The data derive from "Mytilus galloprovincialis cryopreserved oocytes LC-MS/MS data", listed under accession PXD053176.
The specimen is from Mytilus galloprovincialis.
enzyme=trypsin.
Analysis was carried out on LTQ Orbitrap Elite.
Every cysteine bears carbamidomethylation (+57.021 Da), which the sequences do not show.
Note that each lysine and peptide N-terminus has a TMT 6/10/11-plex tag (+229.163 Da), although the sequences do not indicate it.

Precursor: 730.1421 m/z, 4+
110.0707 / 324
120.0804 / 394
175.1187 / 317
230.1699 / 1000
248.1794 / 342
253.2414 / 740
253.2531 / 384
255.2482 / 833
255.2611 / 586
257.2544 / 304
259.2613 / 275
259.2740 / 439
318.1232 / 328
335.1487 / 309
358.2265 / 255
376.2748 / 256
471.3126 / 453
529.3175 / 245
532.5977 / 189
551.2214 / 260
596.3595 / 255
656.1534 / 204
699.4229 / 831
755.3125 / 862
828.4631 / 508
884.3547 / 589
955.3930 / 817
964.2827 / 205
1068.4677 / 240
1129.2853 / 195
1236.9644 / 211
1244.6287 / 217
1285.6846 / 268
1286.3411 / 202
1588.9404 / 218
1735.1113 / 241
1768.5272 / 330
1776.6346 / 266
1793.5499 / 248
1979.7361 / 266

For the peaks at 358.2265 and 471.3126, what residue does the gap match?
The interval measures 113.0861 and matches leucine or isoleucine (L/I), residue mass 113.0841.

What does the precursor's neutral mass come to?
The expression (m/z − 1.00728) × 4 evaluates to 2916.539 Da.

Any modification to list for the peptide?
Modifications to report: none.

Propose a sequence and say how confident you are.
QLLDEHKDVVTLLAEGFSECR
Assignment confidence: 99%

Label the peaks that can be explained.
[(175.1187, "y1+"), (335.1487, "y2+"), (551.2214, "y4+"), (755.3125, "y6+"), (884.3547, "y7+"), (955.3930, "y8+"), (1068.4677, "y9+"), (358.2265, "b1+"), (471.3126, "b2+"), (699.4229, "b4+"), (828.4631, "b5+"), (318.1232, "y2-NH3+"), (110.0707, "imm. H"), (120.0804, "imm. F"), (230.1699, "whole tag")]